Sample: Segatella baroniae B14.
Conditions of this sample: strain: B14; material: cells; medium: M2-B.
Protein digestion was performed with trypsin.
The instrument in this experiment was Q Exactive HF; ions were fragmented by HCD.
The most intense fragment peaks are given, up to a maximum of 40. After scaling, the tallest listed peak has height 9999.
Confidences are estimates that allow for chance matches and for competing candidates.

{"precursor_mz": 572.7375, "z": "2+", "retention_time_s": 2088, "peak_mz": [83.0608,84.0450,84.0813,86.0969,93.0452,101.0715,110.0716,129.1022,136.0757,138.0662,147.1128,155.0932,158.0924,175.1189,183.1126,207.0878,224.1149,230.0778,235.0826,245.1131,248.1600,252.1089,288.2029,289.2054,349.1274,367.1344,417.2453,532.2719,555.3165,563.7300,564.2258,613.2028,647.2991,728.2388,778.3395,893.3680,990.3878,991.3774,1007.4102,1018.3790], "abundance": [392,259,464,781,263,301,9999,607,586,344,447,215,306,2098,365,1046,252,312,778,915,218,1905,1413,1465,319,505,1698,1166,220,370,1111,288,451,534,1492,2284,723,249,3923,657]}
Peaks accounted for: y1 175.1189, y3 417.2453, y4 532.2719, y5 647.2991, y6 778.3395, y7 893.3680, y8 1007.4102, b2 252.1089, b3 367.1344, b5 613.2028, y1-NH3 158.0924, y8-NH3 990.3878, b2-NH3 235.0826, b3-H2O 349.1274, a2 224.1149, prec-H2O^2 563.7300, prec-NH3^2 564.2258, int ND 230.0778, E-H2O immonium 84.0450, L/I immonium 86.0969, H immonium 110.0716
First choice: HNDMDDLER
Confidence: 0.99
Modifications: none | Elemental formula: C44H69N15O19S | Theoretical neutral mass: 1143.4615 Da | Explained intensity: 74% | Bonds covered: 7 of 8 | Source protein: 8-amino-7-oxononanoate synthase (bioF, D8DY50) | Neutral mass: 1143.460 Da